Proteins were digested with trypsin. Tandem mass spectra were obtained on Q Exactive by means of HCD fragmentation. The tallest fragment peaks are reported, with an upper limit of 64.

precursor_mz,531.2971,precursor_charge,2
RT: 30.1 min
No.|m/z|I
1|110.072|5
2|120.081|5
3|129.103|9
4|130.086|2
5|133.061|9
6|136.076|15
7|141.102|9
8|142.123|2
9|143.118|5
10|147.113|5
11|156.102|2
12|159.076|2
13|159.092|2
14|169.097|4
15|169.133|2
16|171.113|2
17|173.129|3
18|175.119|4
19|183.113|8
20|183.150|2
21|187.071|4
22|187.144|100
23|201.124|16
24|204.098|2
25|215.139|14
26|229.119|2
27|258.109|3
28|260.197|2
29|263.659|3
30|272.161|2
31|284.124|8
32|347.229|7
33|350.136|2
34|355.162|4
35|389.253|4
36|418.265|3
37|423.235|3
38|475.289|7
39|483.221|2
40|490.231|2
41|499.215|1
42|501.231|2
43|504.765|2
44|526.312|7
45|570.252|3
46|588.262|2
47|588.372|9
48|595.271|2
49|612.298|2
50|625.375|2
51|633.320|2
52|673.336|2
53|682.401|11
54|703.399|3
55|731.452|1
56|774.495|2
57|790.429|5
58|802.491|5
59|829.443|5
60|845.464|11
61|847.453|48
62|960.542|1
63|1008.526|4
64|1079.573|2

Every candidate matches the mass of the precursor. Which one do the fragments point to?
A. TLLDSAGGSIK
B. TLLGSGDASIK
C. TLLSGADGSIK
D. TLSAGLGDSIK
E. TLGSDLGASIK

Choice E, TLGSDLGASIK.

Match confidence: high
Peak labels: 129.10 [y1-18] | 130.09 [y1-17] | 143.12 [internal LG-28] | 147.11 [y1] | 159.08 [internal AS] | 171.11 [internal LG] | 173.13 [internal SI-28] | 183.11 [internal SI-18] | 187.14 [a2] | 201.12 [internal SI] | 215.14 [b2] | 229.12 [internal DL] | 260.20 [y2] | 272.16 [b3] | 347.23 [y3] | 418.27 [y4] | 475.29 [y5] | 588.37 [y6] | 703.40 [y7] | 790.43 [y8] | 829.44 [y9-18] | 847.45 [y9] | 960.54 [y10]